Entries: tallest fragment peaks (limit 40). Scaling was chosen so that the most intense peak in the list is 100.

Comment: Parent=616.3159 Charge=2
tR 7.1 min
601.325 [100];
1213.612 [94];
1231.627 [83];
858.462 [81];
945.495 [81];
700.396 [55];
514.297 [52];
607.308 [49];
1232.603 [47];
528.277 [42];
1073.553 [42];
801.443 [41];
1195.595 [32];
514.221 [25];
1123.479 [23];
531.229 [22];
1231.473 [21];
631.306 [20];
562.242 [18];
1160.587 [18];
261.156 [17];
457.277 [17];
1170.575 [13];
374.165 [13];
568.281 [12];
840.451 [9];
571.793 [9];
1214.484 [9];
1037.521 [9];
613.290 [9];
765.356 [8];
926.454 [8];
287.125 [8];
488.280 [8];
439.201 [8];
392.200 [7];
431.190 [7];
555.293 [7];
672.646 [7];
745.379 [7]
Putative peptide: ASQSGTVSGPAAAK, confident, 99%
Modified residues: none; Chemical formula: C50H86N16O20; Monoisotopic mass: 1230.6204 Da; Precursor mass error: -2.6 ppm; Bonds covered: 9 of 13; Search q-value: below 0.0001; Species: Akkermansia muciniphila
What each peak is: 601.325 [y7], 1231.627 [parent], 858.462 [y10], 945.495 [y11], 700.396 [y8], 514.297 [y6], 607.308 [parent-H2O^2], 528.277 [y12-H2O^2], 1073.553 [y12], 801.443 [y9], 514.221 [b6-H2O], 631.306 [b7], 1160.587 [y13], 457.277 [y5], 374.165 [b4], 840.451 [y10-H2O], 571.793 [y13-H2O^2], 613.290 [b7-H2O], 431.190 [b5]

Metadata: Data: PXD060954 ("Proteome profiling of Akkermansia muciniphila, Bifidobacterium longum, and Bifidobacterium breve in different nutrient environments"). Organism: Akkermansia muciniphila ATCC BAA-835. The peptides come from proteins digested with trypsin. Measured on timsTOF Pro.